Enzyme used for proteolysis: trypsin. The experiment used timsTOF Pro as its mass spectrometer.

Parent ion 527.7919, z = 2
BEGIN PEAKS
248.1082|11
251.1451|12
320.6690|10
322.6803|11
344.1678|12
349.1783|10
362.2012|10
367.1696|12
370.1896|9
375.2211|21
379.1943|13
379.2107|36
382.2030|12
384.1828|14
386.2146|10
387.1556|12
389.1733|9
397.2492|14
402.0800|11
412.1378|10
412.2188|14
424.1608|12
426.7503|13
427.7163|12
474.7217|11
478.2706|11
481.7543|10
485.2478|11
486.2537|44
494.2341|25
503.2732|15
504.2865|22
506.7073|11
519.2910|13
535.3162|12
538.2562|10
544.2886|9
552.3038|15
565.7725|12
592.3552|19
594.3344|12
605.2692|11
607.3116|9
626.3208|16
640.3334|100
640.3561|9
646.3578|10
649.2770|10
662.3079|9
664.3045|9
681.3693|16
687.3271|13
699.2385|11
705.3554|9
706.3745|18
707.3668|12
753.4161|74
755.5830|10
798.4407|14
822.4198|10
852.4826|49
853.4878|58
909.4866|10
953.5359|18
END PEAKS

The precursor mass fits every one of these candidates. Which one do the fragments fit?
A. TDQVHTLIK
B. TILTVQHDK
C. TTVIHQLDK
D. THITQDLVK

C fits best.

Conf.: 99%
Assigned peaks:
375.22  y3
503.27  y4
640.33  y5
320.67  y5(2+)
753.42  y6
852.48  y7
426.75  y7(2+)
953.54  y8
552.30  b5
486.25  y4-NH3
397.25  b4-H2O
519.29  parent-NH3(2+)
478.27  int VIHQ